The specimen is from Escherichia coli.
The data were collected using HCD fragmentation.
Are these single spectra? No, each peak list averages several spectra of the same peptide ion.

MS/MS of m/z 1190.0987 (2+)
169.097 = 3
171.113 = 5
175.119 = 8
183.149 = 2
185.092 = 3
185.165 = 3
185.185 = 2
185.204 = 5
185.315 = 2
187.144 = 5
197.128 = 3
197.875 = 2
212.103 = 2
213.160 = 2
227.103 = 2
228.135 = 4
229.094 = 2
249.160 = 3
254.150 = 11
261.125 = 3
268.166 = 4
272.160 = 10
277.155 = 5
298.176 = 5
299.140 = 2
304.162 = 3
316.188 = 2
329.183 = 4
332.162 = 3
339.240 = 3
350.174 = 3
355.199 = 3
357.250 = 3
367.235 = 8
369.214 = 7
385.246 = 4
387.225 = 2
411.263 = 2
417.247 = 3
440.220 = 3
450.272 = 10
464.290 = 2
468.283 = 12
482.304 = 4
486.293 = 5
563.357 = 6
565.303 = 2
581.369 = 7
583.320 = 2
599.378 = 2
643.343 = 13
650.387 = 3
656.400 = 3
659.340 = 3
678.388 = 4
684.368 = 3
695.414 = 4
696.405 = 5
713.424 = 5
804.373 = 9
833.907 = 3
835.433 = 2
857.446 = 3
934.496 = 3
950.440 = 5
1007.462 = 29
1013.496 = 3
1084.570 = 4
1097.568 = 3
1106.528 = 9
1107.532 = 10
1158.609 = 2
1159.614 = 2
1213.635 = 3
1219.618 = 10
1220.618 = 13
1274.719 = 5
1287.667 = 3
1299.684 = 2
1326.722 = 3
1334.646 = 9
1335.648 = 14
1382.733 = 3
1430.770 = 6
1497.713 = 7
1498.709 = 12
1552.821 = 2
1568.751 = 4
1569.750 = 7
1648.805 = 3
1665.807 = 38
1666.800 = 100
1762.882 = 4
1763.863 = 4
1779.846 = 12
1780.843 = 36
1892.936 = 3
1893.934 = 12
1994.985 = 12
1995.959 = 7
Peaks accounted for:
mz,ion
1665.807,y14
1780.843,y15
1007.462,y8
1335.648,y11 isotope
643.343,y5
1220.618,y10 isotope
468.283,b5-18
1994.985,y17
1893.934,y16
254.150,b3-18
272.160,b3
1219.618,y10
1107.532,y9 isotope
1334.646,y11
1106.528,y9
175.119,y1
367.235,b4-18
581.369,b6-18
1995.959,y17 isotope
1497.713,y12
950.440,y7
486.293,b5
696.405,b7-18
298.176,internal TIT-18
171.113,b2
385.246,b4
1568.751,y13
304.162,y2
417.247,y3
169.097,internal PA
659.340,internal PAYDLV
185.165,internal LV-28
332.162,internal PAY
357.250,a4
316.188,internal TIT
599.378,b6
387.225,internal ATIT
227.103,internal PE
213.160,internal LV
First choice: VATITLN[Deamidated]PAYDLVGFC[Carbamidomethyl]PEIER
Certainty: high
Formula: C107H167N25O34S | Explained intensity: 51% | From protein: 1-phosphofructokinase (fruK, P0AEW9) | Species: Escherichia coli | Stretches of unproven order: V1-A2, F15-C16, P17-E18